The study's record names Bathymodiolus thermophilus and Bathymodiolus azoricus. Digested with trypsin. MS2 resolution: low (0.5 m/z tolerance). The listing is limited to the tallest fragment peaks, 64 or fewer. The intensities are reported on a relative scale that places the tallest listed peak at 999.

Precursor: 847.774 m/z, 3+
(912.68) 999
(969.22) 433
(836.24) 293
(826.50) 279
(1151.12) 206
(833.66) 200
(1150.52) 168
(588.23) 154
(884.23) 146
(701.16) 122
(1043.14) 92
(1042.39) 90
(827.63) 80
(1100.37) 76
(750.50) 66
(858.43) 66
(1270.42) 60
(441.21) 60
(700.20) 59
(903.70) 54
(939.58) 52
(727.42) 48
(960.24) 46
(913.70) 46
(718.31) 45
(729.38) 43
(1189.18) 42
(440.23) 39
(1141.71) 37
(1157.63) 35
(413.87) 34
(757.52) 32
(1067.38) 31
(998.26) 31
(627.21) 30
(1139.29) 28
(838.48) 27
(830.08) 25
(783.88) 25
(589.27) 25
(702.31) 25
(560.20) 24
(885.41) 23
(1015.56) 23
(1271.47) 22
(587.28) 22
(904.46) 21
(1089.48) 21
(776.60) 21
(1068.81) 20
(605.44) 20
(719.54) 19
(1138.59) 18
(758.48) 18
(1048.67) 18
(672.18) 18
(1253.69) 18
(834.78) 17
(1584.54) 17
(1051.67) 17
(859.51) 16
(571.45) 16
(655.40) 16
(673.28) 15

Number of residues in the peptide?
The peptide is 23 residues long.

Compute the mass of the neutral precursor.
2540.300 Da. Working: subtract the proton mass 1.00728 from the m/z, then multiply by 3.

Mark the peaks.
912.68 = y17^2 | 969.22 = y18^2 | 826.50 = y8 | 833.66 = y15^2 | 1150.52 = y21^2 | 588.23 = b5-NH3 or b11^2 | 884.23 = y16^2 | 1042.39 = y19^2 | 827.63 = y8 13C | 1100.37 = y20^2 | 441.21 = b4-NH3 | 939.58 = y9 | 718.31 = b6 | 729.38 = y7 | 1189.18 = b22-H2O^2 | 440.23 = b4-H2O | 1141.71 = y21-H2O^2 | 1157.63 = b11-H2O | 413.87 = y8^2 | 757.52 = b7-H2O | 587.28 = b5-H2O | 605.44 = b5 | 758.48 = b7-H2O 13C | 1253.69 = y11

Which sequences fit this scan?
QITDFIGTPAMLWQIPGGHMVTK
P(correct): 99%
Other contenders: none in contention

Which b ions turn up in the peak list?
b5 and b6.

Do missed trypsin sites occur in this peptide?
The peptide contains none.

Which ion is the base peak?
You are looking at y17^2 at m/z 912.68, which corresponds to the last 17 residues (GTPAMLWQIPGGHMVTK), charge 2+.